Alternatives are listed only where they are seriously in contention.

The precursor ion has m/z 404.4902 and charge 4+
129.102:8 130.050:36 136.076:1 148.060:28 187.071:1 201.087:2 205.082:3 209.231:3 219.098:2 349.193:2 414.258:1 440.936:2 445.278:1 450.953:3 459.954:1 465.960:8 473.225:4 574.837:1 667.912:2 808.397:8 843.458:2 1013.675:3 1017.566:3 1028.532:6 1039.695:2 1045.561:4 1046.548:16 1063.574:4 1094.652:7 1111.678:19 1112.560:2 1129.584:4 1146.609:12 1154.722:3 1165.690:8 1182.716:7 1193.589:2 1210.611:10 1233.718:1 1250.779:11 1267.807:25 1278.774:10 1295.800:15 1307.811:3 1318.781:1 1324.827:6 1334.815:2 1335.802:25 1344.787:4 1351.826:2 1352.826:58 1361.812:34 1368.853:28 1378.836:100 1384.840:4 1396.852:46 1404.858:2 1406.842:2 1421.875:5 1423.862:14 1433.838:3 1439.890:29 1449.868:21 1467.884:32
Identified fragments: 130.050 -> y(1)-H2O, 148.060 -> y(1), 187.071 -> int(DA), 201.087 -> y(2)-H2O, 219.098 -> y(2), 1094.652 -> b(9)-NH3, 1111.678 -> b(9), 1154.722 -> a(10), 1165.690 -> b(10)-NH3, 1182.716 -> b(10), 1267.807 -> a(11), 1278.774 -> b(11)-NH3, 1295.800 -> b(11), 1368.853 -> a(12), 1378.836 -> b(12)-H2O, 1396.852 -> b(12), 1439.890 -> a(13), 1449.868 -> b(13)-H2O, 1467.884 -> b(13)
Candidate: KATRKRVRDALTAE (confidence 0.90)
PTMs: none
Molecular formula: C67H123N25O21
Share of listed intensity explained: 59%
Cleavages seen: 5 of 13
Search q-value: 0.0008
Protein match: Calcyclin-binding protein (CACYBP, Q9HB71)
Residues: 19-32
Precursor neutral mass: 1613.932 Da
Residues the ladder does not order: K1-D9

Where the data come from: The origin of the sample is Homo sapiens. Conditions of this sample: strain: HEK 293T cells (expression host); material: purified recombinant Sgk3 protein; extract: GluC digest. The digesting enzyme was Glu-C. The instrument in this experiment was Q Exactive. Multiply charged fragments may be listed at their singly charged m/z, since the data were charge-deconvoluted.